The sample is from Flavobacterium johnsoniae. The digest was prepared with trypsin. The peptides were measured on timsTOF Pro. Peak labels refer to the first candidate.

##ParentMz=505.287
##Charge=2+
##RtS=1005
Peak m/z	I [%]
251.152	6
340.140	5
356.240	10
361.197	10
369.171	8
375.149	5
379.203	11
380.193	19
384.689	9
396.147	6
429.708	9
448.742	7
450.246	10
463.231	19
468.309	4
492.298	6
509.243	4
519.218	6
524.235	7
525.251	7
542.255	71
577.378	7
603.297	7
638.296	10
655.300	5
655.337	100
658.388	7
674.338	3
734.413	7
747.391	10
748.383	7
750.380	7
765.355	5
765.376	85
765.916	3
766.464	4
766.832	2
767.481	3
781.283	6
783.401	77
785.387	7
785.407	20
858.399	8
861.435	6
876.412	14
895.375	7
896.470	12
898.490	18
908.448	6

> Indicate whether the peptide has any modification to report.
No.

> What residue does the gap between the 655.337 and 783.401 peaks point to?
A difference of 128.064 is observed; it matches glutamine (Q), residue mass 128.059.

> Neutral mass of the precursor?
Evaluating 2 × (m/z − 1.00728) gives 1008.559 Da.

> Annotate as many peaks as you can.
542.255 is y4, 655.337 is y5 +L, 783.401 is y6 +Q, 896.470 is y7 +I, 448.742 is y7^2, 468.309 is b4, 734.413 is b6 +HE, 524.235 is y4-H2O, 765.376 is y6-H2O, 380.193 is internal-LHE, 396.147 is internal-HEE

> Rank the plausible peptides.
IIQLHEEK
Estimated confidence: 98%

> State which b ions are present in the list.
b4 and b6.

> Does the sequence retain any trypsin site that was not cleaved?
Missed cleavages: none.

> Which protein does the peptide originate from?
Helix-turn-helix domain-containing protein (SAMN05444388_10335, A0A1M5KEM0), residues 103 to 110; the same sequence is also encoded elsewhere (other genes: 1).

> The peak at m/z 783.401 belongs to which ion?
You are looking at y6 at m/z 783.401, which corresponds to the last 6 residues (QLHEEK), charge 1+.